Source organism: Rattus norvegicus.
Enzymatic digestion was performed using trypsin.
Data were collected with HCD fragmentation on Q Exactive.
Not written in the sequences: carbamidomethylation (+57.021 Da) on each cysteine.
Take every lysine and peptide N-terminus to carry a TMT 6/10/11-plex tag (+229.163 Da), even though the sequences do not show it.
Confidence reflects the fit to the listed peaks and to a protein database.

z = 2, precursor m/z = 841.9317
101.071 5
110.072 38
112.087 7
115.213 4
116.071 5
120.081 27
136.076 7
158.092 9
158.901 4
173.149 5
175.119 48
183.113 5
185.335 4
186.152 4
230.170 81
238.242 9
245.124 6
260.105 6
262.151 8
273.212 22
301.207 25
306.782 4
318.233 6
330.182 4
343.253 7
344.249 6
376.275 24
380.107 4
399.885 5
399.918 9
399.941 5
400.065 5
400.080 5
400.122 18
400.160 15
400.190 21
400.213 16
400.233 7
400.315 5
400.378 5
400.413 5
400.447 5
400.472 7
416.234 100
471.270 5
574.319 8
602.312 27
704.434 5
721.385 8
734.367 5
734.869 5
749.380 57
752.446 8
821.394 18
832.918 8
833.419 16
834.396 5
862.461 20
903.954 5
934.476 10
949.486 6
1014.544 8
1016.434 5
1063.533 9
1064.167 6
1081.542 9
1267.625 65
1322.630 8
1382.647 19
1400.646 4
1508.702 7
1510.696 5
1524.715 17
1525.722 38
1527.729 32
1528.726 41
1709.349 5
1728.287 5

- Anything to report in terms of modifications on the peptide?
  The answer is no.

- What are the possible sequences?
  ADWFISNMQVSR, 99%

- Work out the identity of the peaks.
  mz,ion
101.071,Imm-Q
112.087,Imm-R-NH3
120.081,Imm-F
158.092,y(1)-NH3
175.119,y(1)
230.170,tag ion
245.124,y(2)-NH3
260.105,internal MQ
262.151,y(2)
273.212,a(1)
301.207,b(1)
416.234,b(2)
471.270,y(4)-H2O
574.319,a(3)
602.312,b(3)
721.385,a(4)
734.367,y(6)
749.380,b(4)
821.394,y(7)
832.918,precursor-H2O 2+
833.419,precursor-NH3 2+
862.461,b(5)
934.476,y(8)
949.486,b(6)
1063.533,b(7)
1081.542,y(9)
1267.625,y(10)
1322.630,b(9)
1382.647,y(11)